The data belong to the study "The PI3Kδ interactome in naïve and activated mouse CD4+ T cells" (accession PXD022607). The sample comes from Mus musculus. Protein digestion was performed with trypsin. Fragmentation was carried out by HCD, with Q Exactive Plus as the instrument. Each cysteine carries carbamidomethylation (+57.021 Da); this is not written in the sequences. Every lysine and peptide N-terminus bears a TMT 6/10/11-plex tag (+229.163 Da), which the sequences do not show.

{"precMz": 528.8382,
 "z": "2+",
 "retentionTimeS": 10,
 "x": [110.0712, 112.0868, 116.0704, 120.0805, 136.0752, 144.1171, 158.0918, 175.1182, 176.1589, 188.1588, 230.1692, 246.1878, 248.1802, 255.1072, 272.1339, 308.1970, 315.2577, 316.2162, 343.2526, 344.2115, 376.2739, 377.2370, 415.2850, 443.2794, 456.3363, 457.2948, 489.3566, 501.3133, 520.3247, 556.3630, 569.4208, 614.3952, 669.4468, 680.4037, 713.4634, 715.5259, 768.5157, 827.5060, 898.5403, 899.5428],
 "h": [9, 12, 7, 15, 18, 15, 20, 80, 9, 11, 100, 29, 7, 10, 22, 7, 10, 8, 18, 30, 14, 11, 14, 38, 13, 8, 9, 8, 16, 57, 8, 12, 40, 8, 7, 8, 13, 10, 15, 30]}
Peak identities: [(175.1182, "y1"), (501.3133, "y4"), (614.3952, "y5"), (713.4634, "y6"), (344.2115, "b1"), (443.2794, "b2"), (556.3630, "b3"), (669.4468, "b4"), (768.5157, "b5"), (158.0918, "y1-NH3"), (272.1339, "y2-NH3"), (316.2162, "a1"), (415.2850, "a2"), (520.3247, "parent-NH3++"), (112.0868, "immonium R-NH3"), (230.1692, "cleaved tag")]
Peptide: NVLLVNR
Match confidence: high
Mods: only the fixed ones
Formula: C44[13C]4H86N13[15N]O12
Theoretical neutral mass: 1055.6654 Da
Share of listed intensity explained: 62%
Bond coverage: 6 of 6
Source protein: Tyrosine-protein kinase ZAP-70 (Zap70, P43404)
Location: 465-471